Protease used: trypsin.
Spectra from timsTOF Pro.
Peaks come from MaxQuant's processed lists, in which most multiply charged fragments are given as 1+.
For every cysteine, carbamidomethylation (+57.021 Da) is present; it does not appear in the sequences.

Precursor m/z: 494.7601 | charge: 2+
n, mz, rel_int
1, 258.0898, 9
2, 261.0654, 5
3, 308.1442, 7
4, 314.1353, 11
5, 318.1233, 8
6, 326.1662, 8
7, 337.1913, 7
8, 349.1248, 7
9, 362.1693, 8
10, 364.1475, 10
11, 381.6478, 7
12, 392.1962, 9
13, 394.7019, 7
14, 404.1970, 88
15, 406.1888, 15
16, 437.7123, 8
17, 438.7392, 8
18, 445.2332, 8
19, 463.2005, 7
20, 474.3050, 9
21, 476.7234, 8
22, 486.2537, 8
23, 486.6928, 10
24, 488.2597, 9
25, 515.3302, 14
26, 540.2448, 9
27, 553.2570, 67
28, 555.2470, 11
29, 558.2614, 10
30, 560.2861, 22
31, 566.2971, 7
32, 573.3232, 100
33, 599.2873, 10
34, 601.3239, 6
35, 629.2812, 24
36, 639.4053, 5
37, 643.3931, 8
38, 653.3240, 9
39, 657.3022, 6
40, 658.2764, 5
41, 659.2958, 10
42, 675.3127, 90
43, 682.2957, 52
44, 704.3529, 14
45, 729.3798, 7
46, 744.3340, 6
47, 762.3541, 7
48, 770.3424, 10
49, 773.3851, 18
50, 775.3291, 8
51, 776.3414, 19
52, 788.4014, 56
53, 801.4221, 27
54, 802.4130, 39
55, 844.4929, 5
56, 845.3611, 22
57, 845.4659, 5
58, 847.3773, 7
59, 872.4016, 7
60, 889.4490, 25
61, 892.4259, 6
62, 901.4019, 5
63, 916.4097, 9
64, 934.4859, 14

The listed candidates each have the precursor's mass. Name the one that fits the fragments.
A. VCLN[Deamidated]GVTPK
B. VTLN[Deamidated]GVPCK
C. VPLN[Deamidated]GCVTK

Choice B (VTLN[Deamidated]GVPCK).

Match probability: 0.99
Ions assigned: y3 at 404.1970, y5 at 560.2861, y6 at 675.3127, y7 at 788.4014, y7^2 at 394.7019, y8 at 889.4490, y8^2 at 445.2332, b5 at 486.2537, y6-17 at 658.2764